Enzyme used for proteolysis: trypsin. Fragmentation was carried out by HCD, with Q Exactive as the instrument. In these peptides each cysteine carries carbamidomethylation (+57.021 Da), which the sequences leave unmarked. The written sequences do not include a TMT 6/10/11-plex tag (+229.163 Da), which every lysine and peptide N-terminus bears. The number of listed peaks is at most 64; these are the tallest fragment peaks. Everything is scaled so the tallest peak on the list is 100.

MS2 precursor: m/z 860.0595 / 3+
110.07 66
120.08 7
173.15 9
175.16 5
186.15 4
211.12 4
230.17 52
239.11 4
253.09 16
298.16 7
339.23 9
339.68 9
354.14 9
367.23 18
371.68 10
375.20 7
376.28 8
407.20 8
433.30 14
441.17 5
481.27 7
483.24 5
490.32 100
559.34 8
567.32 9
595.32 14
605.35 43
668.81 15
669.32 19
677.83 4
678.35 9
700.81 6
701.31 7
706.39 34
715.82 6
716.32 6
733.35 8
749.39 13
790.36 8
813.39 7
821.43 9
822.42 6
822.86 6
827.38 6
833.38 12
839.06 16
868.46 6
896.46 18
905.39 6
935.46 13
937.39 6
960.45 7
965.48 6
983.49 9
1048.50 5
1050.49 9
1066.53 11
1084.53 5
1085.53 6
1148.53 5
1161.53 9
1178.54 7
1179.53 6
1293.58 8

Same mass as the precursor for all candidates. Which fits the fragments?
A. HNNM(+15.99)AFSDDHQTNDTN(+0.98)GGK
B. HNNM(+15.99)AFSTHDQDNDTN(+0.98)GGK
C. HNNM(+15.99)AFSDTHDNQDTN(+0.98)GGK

The peptide is HNNM(+15.99)AFSTHDQDNDTN(+0.98)GGK (B). Match counts for b and y ions: 15 for A, 21 for B and 16 for C.

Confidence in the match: very high, 99%
Labelled peaks:
m/z 110.07: imm H
m/z 120.08: imm F
m/z 211.12: TH-CO internal
m/z 230.17: tag ion
m/z 239.11: TH internal
m/z 253.09: HD internal
m/z 298.16: b3++
m/z 339.23: a1
m/z 354.14: THD internal
m/z 367.23: b1
m/z 371.68: b4++
m/z 376.28: y1
m/z 407.20: b5++
m/z 433.30: y2
m/z 441.17: STHD internal
m/z 481.27: b2
m/z 490.32: y3
m/z 567.32: a3
m/z 595.32: b3
m/z 605.35: y4
m/z 678.35: b4-CH4SO
m/z 700.81: b10++
m/z 701.31: b10++ isotope
m/z 706.39: y5
m/z 715.82: y11++
m/z 716.32: y11++ isotope
m/z 749.39: b5-CH4SO
m/z 813.39: b5
m/z 821.43: y6
m/z 896.46: b6-CH4SO
m/z 935.46: y7
m/z 960.45: b6
m/z 983.49: b7-CH4SO
m/z 1050.49: y8
m/z 1148.53: b8
m/z 1161.53: y9-NH3
m/z 1178.54: y9
m/z 1293.58: y10